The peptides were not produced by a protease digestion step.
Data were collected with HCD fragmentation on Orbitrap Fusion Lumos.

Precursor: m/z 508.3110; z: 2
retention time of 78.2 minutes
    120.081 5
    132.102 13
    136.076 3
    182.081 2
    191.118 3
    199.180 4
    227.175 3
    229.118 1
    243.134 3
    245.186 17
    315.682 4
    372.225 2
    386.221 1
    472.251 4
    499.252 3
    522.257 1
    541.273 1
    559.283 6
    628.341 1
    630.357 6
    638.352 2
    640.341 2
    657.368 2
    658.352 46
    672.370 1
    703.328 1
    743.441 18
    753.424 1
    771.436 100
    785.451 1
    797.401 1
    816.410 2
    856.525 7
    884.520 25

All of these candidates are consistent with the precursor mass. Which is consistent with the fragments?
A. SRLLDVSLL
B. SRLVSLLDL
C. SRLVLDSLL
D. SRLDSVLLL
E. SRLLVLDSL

D.

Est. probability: 0.90
Competing matches: TKQNSVLLL [0.05]
Assigned peaks (best match):
ion	m/z
y1	132.102
y2-H2O	227.175
internal-LD	229.118
y2	245.186
b7++	386.221
b4	472.251
b5-H2O	541.273
b5	559.283
a6	630.357
b6-H2O	640.341
b6	658.352
a7	743.441
b7-H2O	753.424
b7	771.436
a8	856.525
b8	884.520